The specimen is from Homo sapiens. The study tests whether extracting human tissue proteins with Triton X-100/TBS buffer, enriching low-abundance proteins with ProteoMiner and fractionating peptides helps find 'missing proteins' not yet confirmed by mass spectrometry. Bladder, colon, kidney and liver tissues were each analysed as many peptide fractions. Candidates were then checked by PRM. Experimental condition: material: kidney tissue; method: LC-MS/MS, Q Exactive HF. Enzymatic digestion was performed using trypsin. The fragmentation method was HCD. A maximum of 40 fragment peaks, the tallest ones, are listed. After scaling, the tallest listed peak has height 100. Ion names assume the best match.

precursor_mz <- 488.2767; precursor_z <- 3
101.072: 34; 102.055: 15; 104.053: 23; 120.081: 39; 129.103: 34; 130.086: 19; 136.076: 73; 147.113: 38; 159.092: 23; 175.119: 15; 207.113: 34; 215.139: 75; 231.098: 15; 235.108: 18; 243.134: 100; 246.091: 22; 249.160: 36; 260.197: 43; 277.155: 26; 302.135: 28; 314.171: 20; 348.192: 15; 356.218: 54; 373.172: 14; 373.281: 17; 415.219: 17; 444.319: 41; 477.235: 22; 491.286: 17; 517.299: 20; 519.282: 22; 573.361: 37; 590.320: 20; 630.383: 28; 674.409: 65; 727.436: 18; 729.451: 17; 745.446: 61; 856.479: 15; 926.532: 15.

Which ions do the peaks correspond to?
147.113 y1
260.197 y2
373.281 y3
444.319 y4
573.361 y5
674.409 y6
745.446 y7
243.134 b2
356.218 b3
519.282 b4
590.320 b5
129.103 y1-H2O
130.086 y1-NH3
727.436 y7-H2O
856.479 y8-NH3
926.532 y9-H2O
215.139 a2
491.286 a4
207.113 internal YA-CO
231.098 internal TE
235.108 internal YA
249.160 internal LY-CO
277.155 internal LY
302.135 internal ATE
314.171 internal EAL
348.192 internal LYA
373.172 internal ATEA
415.219 internal TEAL
477.235 internal ELYA
101.072 imm Q
102.055 imm E
136.076 imm Y

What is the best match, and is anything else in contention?
LELYAQATEALLK
Chance of being right: 99%
Could also be: -